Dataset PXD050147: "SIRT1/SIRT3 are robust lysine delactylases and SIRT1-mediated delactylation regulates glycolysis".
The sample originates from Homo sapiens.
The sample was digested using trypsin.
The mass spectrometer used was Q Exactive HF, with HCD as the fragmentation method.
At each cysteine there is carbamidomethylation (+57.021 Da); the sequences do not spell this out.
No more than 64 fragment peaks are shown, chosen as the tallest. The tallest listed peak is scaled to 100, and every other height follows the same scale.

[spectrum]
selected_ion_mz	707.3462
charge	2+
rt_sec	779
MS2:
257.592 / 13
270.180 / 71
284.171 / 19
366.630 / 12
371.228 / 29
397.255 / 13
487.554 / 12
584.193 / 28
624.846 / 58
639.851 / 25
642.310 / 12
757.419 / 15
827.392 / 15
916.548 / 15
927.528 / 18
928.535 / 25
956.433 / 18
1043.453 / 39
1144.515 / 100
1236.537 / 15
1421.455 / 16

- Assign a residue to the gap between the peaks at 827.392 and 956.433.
  A residue mass of 129.043, that of glutamate (E), matches the observed gap of 129.041.

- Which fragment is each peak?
  270.180: b2
284.171: y2
371.228: b3
397.255: y3
827.392: y7
956.433: y8
1043.453: y9
1144.515: y10

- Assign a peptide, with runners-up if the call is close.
  VK[+42.0106]TSEDADELHK
Reliability: confident, 98%
Close rivals: nothing close

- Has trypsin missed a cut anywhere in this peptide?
  There are none.

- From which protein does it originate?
  Nuclear pore complex protein Nup50 (NUP50, Q9UKX7), residues 449 to 460.

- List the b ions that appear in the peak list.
  b2 and b3.

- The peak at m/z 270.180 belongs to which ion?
  The peak at m/z 270.180 belongs to b2, i.e. the first 2 residues (VK), charge 1+.